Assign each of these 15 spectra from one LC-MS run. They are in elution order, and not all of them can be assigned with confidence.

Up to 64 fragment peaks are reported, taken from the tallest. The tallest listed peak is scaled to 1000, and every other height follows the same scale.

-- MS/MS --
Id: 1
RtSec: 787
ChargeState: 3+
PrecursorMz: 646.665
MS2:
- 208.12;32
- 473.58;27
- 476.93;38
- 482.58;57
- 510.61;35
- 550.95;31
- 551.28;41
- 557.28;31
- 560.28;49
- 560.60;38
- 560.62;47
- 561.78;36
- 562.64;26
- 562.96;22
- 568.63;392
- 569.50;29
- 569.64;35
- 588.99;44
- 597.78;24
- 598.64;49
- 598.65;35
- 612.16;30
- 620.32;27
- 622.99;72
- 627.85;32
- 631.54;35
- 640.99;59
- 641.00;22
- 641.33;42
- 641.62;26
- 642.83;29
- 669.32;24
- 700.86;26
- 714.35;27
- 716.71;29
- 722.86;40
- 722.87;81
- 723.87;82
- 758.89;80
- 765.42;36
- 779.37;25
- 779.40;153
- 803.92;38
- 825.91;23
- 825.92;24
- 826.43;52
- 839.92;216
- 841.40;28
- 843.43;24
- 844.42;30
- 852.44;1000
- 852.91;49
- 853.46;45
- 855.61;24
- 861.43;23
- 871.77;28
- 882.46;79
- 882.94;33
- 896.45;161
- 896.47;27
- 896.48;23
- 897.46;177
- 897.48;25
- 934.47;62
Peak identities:
852.44 → y14 2+
568.63 → y14 3+
839.92 → b14 2+
896.45 → b15 2+
622.99 → y15 3+
640.99 → parent-NH3 3+
803.92 → y13 2+
841.40 → b7
843.43 → y14-H2O 2+
Likeliest peptide: AYPDTHRHRLGPNYLQ
Reliability: strong, 90%
Formula: C86H128N28O24
Theoretical neutral mass: 1936.9656 Da
Bonds covered: 6 of 15
Measured neutral mass: 1936.973 Da

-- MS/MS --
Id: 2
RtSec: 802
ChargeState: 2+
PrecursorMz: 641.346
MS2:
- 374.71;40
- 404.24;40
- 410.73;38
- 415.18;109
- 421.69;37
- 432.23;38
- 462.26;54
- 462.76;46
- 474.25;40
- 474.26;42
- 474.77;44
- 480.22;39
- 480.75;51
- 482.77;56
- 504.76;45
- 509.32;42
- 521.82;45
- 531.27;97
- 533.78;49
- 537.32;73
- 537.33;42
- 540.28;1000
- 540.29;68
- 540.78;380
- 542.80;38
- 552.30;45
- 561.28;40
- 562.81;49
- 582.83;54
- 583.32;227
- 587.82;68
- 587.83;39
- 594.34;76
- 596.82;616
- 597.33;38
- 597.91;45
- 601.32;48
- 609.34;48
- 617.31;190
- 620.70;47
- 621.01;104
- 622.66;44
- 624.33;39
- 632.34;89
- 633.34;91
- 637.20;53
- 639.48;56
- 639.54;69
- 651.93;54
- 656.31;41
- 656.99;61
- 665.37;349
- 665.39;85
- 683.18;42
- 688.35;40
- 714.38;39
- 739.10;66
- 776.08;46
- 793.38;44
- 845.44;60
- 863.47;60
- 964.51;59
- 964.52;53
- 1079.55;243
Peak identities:
540.28 → b11 2+
596.82 → b12 2+
665.37 → b7
1079.55 → b11
617.31 → y6
415.18 → internal PTTD
531.27 → b11-H2O 2+
632.34 → parent-H2O 2+
594.34 → b6
537.32 → b5
587.82 → b12-H2O 2+
863.47 → b9
964.52 → b10
509.32 → a5
688.35 → y7
474.25 → b10-NH3 2+
Likeliest peptide: ASKHLGAPTTDLA
Reliability: very strong, 99%
Formula: C55H92N16O19
Theoretical neutral mass: 1280.6725 Da
Bonds covered: 7 of 12
Measured neutral mass: 1280.677 Da

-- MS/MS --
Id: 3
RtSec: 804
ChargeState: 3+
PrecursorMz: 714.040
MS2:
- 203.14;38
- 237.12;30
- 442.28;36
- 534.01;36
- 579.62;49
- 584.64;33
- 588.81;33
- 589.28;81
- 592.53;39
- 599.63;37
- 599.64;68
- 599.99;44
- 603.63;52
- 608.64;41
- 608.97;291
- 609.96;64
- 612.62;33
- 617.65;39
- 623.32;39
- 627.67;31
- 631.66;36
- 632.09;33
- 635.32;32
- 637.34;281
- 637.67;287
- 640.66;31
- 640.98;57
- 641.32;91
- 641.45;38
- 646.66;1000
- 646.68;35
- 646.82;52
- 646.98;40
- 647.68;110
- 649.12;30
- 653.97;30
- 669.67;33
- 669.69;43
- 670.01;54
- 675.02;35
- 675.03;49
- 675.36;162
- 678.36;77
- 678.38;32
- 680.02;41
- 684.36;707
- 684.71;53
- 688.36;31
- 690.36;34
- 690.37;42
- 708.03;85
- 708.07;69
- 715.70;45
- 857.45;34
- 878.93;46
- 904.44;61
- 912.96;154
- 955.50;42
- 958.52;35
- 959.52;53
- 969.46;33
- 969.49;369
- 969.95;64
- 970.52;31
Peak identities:
969.49 → b17 2+
637.34 → b5
912.96 → b16 2+
708.03 → parent-H2O 3+
904.44 → b16-NH3 2+
690.37 → b6-H2O
203.14 → y2
958.52 → y17 2+
588.81 → b10 2+
Likeliest peptide: SHQKRAPSFHDKYGNAILA
Reliability: strong, 90%
Formula: C95H146N30O27
Theoretical neutral mass: 2139.0974 Da
Bonds covered: 5 of 18
Measured neutral mass: 2139.098 Da

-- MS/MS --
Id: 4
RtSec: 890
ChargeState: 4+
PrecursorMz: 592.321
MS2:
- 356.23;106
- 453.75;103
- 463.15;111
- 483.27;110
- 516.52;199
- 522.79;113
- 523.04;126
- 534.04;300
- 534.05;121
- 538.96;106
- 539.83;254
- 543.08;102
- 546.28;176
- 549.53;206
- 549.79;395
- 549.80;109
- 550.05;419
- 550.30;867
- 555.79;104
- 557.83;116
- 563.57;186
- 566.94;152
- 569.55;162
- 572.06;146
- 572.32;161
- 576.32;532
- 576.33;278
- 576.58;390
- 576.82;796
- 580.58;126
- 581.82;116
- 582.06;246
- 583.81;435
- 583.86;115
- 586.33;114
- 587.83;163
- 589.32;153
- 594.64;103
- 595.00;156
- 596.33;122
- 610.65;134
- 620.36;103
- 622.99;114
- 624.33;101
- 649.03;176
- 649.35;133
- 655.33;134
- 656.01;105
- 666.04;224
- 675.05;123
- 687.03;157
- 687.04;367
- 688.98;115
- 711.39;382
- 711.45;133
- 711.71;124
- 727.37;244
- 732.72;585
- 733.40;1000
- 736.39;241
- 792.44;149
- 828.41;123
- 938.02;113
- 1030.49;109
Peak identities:
550.30 → y18 4+ 13C2
732.72 → y18 3+
576.32 → parent-CH4SO 4+
550.05 → y18 4+ 13C
549.79 → y18 4+
576.58 → parent-CH4SO 4+ 13C
687.04 → y17 3+
649.03 → y16 3+
711.45 → y6
828.41 → b14 2+
356.23 → y6 2+
453.75 → b8 2+
Likeliest peptide: GLHNVRQTSM(+15.99)FPRDPKRLTP
Reliability: strong, 90%
Formula: C102H168N34O29S
Theoretical neutral mass: 2365.2437 Da
Bonds covered: 5 of 19
Measured neutral mass: 2365.255 Da

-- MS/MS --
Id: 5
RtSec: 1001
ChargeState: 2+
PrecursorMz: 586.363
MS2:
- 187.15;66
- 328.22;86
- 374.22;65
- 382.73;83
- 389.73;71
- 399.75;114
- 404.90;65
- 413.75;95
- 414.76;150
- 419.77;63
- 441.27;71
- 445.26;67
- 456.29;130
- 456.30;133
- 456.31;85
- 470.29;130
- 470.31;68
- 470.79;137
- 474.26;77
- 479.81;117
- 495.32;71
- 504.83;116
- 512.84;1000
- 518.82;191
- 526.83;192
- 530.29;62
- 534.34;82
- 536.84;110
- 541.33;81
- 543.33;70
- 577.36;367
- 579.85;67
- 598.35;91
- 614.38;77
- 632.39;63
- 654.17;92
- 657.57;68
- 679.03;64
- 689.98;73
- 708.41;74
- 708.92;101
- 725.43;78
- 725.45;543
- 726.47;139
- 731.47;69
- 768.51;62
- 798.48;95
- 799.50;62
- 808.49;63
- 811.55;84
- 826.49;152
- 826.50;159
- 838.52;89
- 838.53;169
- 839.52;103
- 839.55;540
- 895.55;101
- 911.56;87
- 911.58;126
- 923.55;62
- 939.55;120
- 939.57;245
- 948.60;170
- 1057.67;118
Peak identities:
725.45 → b7
577.36 → parent-H2O 2+
939.57 → b9
526.83 → b10 2+
826.49 → b8
470.79 → y9-H2O 2+
470.29 → b9 2+
911.58 → a9
1057.67 → y10
479.81 → y9 2+
413.75 → b8 2+
328.22 → y3-H2O
614.38 → y6-H2O
708.41 → b7-NH3
441.27 → b4
731.47 → y7
632.39 → y6
808.49 → b8-H2O
Likeliest peptide: NVARVGKTLLT
Reliability: very strong, 99%
Formula: C51H94N16O15
Theoretical neutral mass: 1170.7085 Da
Bonds covered: 8 of 10
Measured neutral mass: 1170.711 Da

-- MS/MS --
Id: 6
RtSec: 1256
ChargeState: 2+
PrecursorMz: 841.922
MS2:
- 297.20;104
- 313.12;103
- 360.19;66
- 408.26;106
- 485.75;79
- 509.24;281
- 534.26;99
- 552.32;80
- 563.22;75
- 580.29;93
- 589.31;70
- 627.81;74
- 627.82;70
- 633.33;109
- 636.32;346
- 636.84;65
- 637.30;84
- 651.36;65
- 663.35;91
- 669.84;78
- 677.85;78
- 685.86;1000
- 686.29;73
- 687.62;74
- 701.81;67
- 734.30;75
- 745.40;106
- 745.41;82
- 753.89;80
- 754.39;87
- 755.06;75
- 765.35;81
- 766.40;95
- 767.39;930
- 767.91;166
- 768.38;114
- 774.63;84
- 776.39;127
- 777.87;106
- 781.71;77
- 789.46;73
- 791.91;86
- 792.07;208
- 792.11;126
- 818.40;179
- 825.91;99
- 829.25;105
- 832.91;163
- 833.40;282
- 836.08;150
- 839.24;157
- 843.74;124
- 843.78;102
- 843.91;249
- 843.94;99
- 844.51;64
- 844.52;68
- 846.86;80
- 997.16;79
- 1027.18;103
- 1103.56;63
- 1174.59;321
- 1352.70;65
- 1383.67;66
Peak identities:
685.86 → b14 2+
767.39 → b15 2+
636.32 → b13 2+
1174.59 → b12
833.40 → parent-NH3 2+
509.24 → y4
832.91 → parent-H2O 2+
777.87 → y15 2+
313.12 → y2
534.26 → b5
637.30 → y6
765.35 → y8
627.81 → b13-NH3 2+
1383.67 → y13
1352.70 → b14-H2O
1103.56 → b11
Likeliest peptide: KGNYAERVGAGAPVYM
Reliability: very strong, 99%
Formula: C74H115N21O22S
Theoretical neutral mass: 1681.8246 Da
Bonds covered: 10 of 15
Measured neutral mass: 1681.829 Da

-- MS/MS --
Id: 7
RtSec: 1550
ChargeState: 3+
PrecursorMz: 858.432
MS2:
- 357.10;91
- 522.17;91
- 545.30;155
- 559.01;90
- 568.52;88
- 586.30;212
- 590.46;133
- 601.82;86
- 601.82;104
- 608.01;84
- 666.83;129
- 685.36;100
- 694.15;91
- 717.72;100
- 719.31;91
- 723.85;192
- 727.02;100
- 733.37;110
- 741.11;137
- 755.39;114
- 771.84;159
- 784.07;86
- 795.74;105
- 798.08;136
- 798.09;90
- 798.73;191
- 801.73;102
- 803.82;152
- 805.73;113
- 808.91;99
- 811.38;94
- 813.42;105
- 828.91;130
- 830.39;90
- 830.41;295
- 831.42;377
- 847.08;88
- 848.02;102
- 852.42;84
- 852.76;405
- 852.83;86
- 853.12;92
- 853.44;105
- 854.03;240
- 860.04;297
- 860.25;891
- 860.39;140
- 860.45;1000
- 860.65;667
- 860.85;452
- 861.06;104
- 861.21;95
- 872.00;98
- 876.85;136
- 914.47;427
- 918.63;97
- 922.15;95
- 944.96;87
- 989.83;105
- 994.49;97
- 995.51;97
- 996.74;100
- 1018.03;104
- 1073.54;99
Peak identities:
914.47 → y7
852.76 → parent-NH3 3+
830.41 → b15 2+
586.30 → y4
723.85 → b13 2+
813.42 → y6
685.36 → y5
994.49 → b18 2+
944.96 → b17 2+
601.82 → b11 2+
852.42 → parent-H2O 3+
Likeliest peptide: AVDVKRFNSANEDNVTQVRTFY
Reliability: strong, 90%
Formula: C112H173N33O37
Theoretical neutral mass: 2572.2670 Da
Bonds covered: 6 of 21
Measured neutral mass: 2572.274 Da

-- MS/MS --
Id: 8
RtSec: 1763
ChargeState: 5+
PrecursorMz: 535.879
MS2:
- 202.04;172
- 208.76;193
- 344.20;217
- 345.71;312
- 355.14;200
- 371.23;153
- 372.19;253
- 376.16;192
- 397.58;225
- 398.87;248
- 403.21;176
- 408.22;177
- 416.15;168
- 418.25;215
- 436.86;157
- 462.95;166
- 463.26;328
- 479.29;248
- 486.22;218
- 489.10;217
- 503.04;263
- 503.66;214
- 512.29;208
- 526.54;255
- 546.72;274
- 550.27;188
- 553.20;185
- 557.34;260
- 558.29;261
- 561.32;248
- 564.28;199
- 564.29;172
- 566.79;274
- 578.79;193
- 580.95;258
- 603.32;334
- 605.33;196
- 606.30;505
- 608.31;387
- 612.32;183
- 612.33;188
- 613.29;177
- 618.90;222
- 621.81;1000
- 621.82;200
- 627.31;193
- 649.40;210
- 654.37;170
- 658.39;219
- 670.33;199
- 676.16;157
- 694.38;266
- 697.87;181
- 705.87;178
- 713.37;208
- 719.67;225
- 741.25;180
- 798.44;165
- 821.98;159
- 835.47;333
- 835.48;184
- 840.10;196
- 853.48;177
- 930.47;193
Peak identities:
621.81 → b10 2+
603.32 → y10-H2O 2+
372.19 → b9 3+
418.25 → y6 2+
649.40 → y5
512.29 → y8 2+
670.33 → b11 2+
550.27 → b5-H2O
835.48 → y6
612.32 → y10 2+
613.29 → b10-NH3 2+
Likeliest peptide: STHNKQRFDQPLEASTWLKNFK
Reliability: strong, 90%
Formula: C120H183N35O35
Theoretical neutral mass: 2674.3616 Da
Bonds covered: 7 of 21
Measured neutral mass: 2674.359 Da

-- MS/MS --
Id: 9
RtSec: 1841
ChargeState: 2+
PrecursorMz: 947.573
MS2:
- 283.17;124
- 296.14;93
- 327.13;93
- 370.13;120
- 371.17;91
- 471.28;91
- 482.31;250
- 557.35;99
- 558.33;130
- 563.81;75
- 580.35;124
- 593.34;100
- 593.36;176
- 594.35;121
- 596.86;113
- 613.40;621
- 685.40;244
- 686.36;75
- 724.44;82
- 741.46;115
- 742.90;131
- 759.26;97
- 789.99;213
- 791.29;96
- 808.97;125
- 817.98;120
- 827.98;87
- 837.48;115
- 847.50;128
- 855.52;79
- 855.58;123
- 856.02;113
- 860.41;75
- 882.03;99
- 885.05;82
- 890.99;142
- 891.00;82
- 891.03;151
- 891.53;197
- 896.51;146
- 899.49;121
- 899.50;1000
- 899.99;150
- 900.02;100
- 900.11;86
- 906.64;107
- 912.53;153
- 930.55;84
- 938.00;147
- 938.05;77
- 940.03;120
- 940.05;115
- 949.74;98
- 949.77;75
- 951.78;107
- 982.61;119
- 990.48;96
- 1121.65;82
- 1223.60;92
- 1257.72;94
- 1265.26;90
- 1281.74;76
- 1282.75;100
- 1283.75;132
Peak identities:
613.40 → y6
482.31 → internal PGKAK
685.40 → b6
789.99 → y14 2+
891.53 → y16 2+ 13C
912.53 → b8
891.03 → y16 2+
1283.75 → b11 13C2
808.97 → b15-H2O 2+
817.98 → b15 2+
982.61 → y9
741.46 → y7
596.86 → y11-NH3 2+
1282.75 → b11 13C
557.35 → b5
882.03 → b16 2+
724.44 → y7-NH3
855.52 → y15 2+
1281.74 → b11
Likeliest peptide: LAMKLQNLQLQPGKAKL
Reliability: very strong, 99%
Formula: C85H152N24O22S
Theoretical neutral mass: 1893.1234 Da
Bonds covered: 10 of 16
Measured neutral mass: 1893.131 Da

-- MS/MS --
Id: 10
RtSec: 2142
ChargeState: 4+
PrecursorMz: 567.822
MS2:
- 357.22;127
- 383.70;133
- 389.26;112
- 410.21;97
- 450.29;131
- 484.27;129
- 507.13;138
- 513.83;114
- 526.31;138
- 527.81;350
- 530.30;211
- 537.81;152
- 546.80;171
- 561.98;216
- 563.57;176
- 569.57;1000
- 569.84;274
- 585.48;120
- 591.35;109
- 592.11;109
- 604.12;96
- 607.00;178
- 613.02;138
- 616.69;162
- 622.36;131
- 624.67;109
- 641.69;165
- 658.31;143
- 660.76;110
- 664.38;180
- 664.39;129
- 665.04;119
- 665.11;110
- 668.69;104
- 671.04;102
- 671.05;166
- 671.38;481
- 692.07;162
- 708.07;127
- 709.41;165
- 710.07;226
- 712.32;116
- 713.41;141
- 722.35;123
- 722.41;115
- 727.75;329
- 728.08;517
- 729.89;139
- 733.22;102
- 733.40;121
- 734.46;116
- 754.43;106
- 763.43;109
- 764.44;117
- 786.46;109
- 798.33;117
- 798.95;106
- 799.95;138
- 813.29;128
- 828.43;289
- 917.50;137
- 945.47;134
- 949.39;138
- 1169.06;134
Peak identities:
728.08 → y18 3+ 13C
727.75 → y18 3+
828.43 → b8
664.38 → y10 2+
563.57 → parent-NH3 4+
357.22 → b4
708.07 → b18 3+
733.40 → b13-H2O 2+
764.44 → y12 2+
513.83 → y8 2+
798.95 → b14 2+
671.04 → y16 3+
Likeliest peptide: SGIVRNNSLWDKLIFHKIQ
Reliability: very strong, 99%
Formula: C104H166N30O27
Theoretical neutral mass: 2267.2539 Da
Bonds covered: 9 of 18
Measured neutral mass: 2267.259 Da

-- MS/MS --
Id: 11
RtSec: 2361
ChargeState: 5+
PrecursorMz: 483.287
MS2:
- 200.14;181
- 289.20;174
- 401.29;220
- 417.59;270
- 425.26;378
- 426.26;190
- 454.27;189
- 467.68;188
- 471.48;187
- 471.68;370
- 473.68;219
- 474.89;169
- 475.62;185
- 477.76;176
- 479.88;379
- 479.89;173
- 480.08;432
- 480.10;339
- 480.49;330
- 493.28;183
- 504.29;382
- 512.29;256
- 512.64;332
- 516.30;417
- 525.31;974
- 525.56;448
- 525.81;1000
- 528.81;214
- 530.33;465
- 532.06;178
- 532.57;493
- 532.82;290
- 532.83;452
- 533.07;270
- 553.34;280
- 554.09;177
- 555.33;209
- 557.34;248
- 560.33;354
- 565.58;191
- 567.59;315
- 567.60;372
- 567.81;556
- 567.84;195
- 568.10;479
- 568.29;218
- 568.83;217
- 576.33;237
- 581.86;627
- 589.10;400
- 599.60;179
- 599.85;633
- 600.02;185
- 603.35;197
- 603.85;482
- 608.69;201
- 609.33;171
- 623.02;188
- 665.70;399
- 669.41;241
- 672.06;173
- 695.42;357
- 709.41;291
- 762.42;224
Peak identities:
525.81 → y8 2+ 13C
525.31 → y8 2+
581.86 → y9 2+
567.81 → b9-NH3 2+
530.33 → y4
480.08 → parent-NH3 5+ 13C
516.30 → y8-H2O 2+
479.88 → parent-NH3 5+
425.26 → y6 2+
695.42 → y11 2+
512.29 → b8 2+
669.41 → y5-NH3
576.33 → b9 2+
401.29 → y3
426.26 → y17 5+
Likeliest peptide: (+42.01)-SRPSRLQRQVLSLYRELLR
Reliability: strong, 90%
Formula: C105H182N36O29
Theoretical neutral mass: 2411.3873 Da
Bonds covered: 8 of 18
Measured neutral mass: 2411.399 Da

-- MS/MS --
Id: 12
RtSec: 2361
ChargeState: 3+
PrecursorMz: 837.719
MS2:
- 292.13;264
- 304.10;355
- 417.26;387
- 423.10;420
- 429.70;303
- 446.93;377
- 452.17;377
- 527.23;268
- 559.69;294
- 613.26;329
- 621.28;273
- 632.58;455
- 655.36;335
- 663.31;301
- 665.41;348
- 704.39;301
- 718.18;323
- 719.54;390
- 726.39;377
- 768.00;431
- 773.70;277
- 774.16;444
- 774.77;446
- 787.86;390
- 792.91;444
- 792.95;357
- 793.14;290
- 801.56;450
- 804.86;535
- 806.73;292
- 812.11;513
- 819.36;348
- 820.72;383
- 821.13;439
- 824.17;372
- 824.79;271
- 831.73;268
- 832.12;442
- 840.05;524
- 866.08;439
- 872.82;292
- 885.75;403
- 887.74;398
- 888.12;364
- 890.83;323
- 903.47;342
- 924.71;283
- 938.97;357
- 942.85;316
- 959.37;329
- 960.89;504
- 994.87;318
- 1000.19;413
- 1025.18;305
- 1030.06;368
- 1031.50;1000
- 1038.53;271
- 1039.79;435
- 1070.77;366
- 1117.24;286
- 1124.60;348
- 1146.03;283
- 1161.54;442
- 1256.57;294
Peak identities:
804.86 → y13-NH3 2+
1161.54 → y19 2+
304.10 → b2
1256.57 → y10
Likeliest peptide: (+42.01)-M(+15.99)NFSGKYQLQSQENFEPFMK
Reliability: weak, 60%
Not ruled out: another sequence or form [weak, 40%]
Measured neutral mass: 2510.135 Da

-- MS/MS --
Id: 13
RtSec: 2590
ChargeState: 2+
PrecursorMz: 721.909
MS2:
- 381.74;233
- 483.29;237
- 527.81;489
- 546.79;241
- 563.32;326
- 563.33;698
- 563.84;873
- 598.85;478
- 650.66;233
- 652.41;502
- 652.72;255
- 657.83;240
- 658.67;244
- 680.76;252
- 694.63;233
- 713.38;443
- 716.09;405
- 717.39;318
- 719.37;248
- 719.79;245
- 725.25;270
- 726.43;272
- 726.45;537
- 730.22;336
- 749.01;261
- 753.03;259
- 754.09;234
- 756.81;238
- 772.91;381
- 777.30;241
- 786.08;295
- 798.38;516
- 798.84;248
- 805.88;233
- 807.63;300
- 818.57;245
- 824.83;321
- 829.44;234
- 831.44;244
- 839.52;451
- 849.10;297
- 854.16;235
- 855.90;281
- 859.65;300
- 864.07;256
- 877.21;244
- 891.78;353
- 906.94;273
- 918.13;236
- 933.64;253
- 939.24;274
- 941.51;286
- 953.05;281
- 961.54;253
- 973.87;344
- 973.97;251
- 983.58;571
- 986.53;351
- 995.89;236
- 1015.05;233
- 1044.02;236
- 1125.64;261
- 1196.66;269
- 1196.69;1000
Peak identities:
1196.69 → b12
563.84 → b11 2+ 13C
563.33 → b11 2+
983.58 → b9
726.45 → b6
527.81 → b10 2+
598.85 → b12 2+
839.52 → b7
713.38 → parent-NH3 2+
717.39 → y8
941.51 → y10-H2O
1125.64 → b11
483.29 → b9-H2O 2+
Likeliest peptide: KELIEIISGAAALD
Reliability: strong, 90%
Formula: C64H111N15O22
Theoretical neutral mass: 1441.8028 Da
Bonds covered: 6 of 13
Measured neutral mass: 1441.803 Da

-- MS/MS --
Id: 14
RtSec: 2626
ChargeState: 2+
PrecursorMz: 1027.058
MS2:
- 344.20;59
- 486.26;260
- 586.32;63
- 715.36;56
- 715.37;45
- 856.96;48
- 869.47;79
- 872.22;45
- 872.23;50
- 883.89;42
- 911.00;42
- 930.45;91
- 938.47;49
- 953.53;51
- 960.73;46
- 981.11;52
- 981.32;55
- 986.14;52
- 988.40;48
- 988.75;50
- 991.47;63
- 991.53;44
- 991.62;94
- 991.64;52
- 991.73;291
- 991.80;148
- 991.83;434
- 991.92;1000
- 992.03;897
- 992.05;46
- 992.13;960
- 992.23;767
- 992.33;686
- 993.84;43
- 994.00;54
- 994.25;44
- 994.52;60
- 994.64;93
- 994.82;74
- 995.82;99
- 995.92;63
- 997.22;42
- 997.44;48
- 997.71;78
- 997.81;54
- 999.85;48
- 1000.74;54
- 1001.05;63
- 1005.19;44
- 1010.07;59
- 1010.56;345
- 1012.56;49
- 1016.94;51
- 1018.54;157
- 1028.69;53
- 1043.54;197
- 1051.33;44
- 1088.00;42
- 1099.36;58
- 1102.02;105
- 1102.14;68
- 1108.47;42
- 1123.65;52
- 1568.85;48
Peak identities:
1010.56 → y10
486.26 → y5
1043.54 → b9
1018.54 → parent-NH3 2+
930.45 → b8
586.32 → b5
344.20 → b3
1123.65 → y11
953.53 → b18 2+
715.37 → b6
Likeliest peptide: PFVELETNLPASRIPAGLE
Reliability: strong, 90%
Formula: C93H149N23O29
Theoretical neutral mass: 2052.0892 Da
Bonds covered: 7 of 18
Measured neutral mass: 2052.101 Da

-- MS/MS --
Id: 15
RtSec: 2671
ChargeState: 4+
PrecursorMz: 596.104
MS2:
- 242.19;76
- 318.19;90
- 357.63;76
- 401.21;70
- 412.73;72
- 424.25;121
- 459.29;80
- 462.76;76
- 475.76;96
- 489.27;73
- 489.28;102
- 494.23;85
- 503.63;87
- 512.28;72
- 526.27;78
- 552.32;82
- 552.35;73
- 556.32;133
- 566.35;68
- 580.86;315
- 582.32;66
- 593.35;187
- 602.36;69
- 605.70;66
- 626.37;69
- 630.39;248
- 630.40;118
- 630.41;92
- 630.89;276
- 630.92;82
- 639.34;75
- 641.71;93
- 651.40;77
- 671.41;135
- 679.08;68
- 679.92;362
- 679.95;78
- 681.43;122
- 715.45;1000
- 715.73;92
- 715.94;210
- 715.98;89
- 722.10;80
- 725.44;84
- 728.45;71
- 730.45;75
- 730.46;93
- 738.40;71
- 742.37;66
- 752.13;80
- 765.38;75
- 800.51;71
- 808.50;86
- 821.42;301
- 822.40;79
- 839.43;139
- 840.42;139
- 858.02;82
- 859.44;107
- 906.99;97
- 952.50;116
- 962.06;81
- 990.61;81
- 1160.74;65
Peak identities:
715.45 → y13 2+
679.92 → y12 2+
580.86 → y10 2+
821.42 → b8-H2O
630.89 → y11 2+ 13C
630.39 → y11 2+
839.43 → b8
671.41 → y12-NH3 2+
424.25 → b4-H2O
952.50 → b9
489.28 → y4
730.46 → y6
552.32 → b5-H2O
858.02 → y16 2+
962.06 → y18-NH3 2+
990.61 → y8
822.40 → b8-NH3
242.19 → internal LK
765.38 → b7-NH3
552.35 → y9 2+
512.28 → b10 2+
800.51 → y15 2+
602.36 → y5
Likeliest peptide: EALKQPDGIAVVGIFLKIGREK
Reliability: very strong, 99%
Formula: C109H185N29O30
Theoretical neutral mass: 2380.3842 Da
Bonds covered: 12 of 21
Measured neutral mass: 2380.387 Da

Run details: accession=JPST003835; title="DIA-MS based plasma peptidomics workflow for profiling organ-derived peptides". Biological source: Mus musculus. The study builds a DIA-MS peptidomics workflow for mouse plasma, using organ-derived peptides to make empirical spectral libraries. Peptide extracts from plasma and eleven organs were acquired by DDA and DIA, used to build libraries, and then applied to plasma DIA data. No protease digestion was performed before the peptides were measured. What were the spectra measured on? timsTOF HT.